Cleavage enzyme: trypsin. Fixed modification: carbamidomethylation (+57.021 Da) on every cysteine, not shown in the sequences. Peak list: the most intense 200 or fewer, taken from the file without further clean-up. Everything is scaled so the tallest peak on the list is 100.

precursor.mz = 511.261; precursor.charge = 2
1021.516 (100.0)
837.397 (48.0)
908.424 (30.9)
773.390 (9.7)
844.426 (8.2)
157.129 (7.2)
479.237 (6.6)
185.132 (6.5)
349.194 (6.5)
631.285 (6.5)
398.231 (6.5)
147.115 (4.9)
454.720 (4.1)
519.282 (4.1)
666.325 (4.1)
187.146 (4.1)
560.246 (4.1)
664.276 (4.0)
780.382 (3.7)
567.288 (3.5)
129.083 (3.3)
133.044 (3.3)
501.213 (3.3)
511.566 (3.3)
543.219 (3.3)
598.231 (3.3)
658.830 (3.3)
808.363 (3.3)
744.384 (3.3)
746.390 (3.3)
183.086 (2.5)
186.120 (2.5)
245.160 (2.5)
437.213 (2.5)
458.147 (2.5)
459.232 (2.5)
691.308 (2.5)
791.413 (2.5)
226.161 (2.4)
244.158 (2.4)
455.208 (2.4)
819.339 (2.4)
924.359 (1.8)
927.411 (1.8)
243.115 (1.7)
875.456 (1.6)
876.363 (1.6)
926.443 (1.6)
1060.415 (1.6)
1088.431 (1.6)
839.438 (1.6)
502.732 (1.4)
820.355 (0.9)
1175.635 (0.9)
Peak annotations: 147.115 (y1 +K); 349.194 (y3 +AM); 519.282 (y5 +GL); 666.325 (y6 +M[+15.9949]); 780.382 (y7 +N); 837.397 (y8 +G); 908.424 (y9 +A); 454.720 (y9++); 185.132 (b2 +IA); 560.246 (b6); 744.384 (b8 +LA); 773.390 (y8-CH4SO); 820.355 (y8-NH3); 844.426 (y9-CH4SO); 543.219 (b6-NH3); 157.129 (a2); 502.732 (parent-NH3++); 1021.516 (parent)
Sequence: IAGNM[+15.9949]GLAMK
Estimated confidence: 99%
Modified residues: oxidation on M5
Monoisotopic mass: 1020.5096 Da
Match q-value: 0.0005
Precursor neutral mass: 1020.507 Da
Residues the ladder does not order: none